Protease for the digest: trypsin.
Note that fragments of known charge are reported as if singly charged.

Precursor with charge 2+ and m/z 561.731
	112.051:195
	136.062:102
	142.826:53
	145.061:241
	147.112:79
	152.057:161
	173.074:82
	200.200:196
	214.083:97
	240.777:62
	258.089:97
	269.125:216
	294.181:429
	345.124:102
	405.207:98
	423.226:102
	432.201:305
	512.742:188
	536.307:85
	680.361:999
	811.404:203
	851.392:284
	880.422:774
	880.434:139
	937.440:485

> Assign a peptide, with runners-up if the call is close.
SGS[Phospho]MGSLEFK
Posterior probability: 0.90
Other possibilities: S[Phospho]GSMGSLEFK (0.05)

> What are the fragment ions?
145.061 -> b2; 147.112 -> y1; 214.083 -> b3-H3PO4; 294.181 -> y2; 345.124 -> b4-H3PO4; 423.226 -> y3; 512.742 -> precursor-H3PO4^2+; 536.307 -> y4; 680.361 -> y6; 811.404 -> y7; 880.422 -> y8-H3PO4; 937.440 -> y9-H3PO4

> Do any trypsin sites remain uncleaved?
No, none.

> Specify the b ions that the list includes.
b2.

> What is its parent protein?
Rap-GAP domain-containing protein (A0A913YFM2), residues 1517 to 1526.

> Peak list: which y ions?
y1, y2, y3, y4, y6 and y7.